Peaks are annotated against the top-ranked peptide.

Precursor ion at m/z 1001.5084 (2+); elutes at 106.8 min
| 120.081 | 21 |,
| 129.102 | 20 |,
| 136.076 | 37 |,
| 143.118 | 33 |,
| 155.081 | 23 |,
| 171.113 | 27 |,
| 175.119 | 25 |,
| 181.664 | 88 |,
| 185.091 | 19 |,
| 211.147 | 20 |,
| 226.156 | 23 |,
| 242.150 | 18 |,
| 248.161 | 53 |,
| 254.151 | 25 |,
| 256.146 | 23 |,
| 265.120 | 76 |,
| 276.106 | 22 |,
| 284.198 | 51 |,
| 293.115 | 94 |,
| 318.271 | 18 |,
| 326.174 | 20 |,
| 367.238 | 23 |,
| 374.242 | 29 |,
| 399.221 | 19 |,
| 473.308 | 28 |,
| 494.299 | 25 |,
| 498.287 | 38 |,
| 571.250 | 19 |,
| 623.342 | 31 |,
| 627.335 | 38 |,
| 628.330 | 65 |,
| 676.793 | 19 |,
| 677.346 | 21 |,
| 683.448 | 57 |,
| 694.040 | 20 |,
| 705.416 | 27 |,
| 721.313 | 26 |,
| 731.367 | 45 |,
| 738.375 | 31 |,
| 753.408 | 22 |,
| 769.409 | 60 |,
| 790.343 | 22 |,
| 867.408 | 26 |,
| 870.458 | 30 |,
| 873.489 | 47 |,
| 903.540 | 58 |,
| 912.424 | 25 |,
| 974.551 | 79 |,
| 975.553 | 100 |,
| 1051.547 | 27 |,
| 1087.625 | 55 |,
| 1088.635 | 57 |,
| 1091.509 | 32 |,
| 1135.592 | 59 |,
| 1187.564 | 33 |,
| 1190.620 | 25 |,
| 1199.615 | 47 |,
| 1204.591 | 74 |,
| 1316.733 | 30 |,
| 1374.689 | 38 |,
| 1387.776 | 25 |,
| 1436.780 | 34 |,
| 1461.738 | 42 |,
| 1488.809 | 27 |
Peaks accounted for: 248.161 y2; 494.299 y4; 623.342 y5; 738.375 y6; 867.408 y7; 1051.547 y9; 1204.591 y10; 1374.689 y12; 1461.738 y13; 731.367 y13++; 171.113 b2; 284.198 b3; 628.330 b7; 129.102 y1-H2O; 1187.564 y10-NH3; 143.118 a2; 242.150 internal-LAG; 120.081 imm(F)
Top hit: GLLAGESGIH(+15.99)ALEDEFVTK (strong)
Molecular formula: C88H140N22O31 | Error: -1.6 ppm | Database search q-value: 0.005 | Taxon: Mycobacterium tuberculosis | Neutral mass: 2001.002 Da | Residues the ladder does not order: G1-L2, A4-E6, G8-I9, A11-L12, F16-V17, T18-K19

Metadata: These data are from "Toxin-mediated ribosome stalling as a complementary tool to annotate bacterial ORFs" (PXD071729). The material is from Mycobacterium tuberculosis H37Rv. Proteins were subjected to digestion with trypsin. The experiment used Orbitrap Eclipse as its mass spectrometer.